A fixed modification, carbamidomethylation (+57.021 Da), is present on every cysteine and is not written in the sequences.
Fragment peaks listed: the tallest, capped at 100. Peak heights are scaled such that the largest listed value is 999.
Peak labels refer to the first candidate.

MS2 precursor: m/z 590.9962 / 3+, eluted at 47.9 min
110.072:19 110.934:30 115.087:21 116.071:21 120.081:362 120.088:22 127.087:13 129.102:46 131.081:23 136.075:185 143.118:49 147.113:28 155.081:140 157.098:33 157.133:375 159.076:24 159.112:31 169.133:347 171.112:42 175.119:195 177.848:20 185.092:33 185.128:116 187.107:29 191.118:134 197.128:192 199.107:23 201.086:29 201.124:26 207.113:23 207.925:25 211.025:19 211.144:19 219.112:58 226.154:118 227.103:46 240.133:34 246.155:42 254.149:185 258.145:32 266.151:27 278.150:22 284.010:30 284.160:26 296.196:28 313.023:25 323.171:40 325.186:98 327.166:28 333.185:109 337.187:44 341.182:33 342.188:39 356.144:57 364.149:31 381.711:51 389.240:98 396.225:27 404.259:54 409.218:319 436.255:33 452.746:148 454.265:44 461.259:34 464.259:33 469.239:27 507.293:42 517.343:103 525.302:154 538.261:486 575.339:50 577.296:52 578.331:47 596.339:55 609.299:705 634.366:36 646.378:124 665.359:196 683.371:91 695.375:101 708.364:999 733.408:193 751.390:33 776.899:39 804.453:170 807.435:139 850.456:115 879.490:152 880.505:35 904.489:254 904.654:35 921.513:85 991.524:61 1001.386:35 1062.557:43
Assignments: y1 at 175.119, y2 at 246.155, y3 at 409.218, y4 at 538.261, y5 at 609.299, y6 at 708.364, y7 at 807.435, y8 at 904.489, y8 2+ at 452.746, y9 at 991.524, y10 at 1062.557, b2 at 185.128, b6 at 525.302, b6-H2O at 507.293, a2 at 157.133, internal PG-CO at 127.087, internal GV-CO at 129.102, internal AS-CO at 131.081, internal VA-CO at 143.118, internal PG at 155.081, internal GV at 157.098, internal AS at 159.076, internal VS-CO at 159.112, internal PV-CO at 169.133, internal VA at 171.112, internal SP at 185.092, internal VS at 187.107, internal PV at 197.128, internal AE at 201.086, internal SL at 201.124, internal LP at 211.144, internal PGV at 254.149, internal SPV-H2O at 266.151, internal SPV at 284.160, internal PVV at 296.196, internal AASP at 327.166, internal PGVS at 341.182, internal AEY at 364.149, internal PGVSL at 454.265, immonium Y at 136.075
Rank 1: ALPGVSLAASPVVAEYAR
How sure: 95%
Modifications: none | Precursor mass error: -0.5 ppm | Backbone bonds with an ion: 12 of 17 | Protein's organism: Homo sapiens | Observed mass: 1769.967 Da | Order not shown by the fragments: A1-L2, P3-S6, L7-A8

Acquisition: The sample was taken from Homo sapiens. Acquired with HCD fragmentation.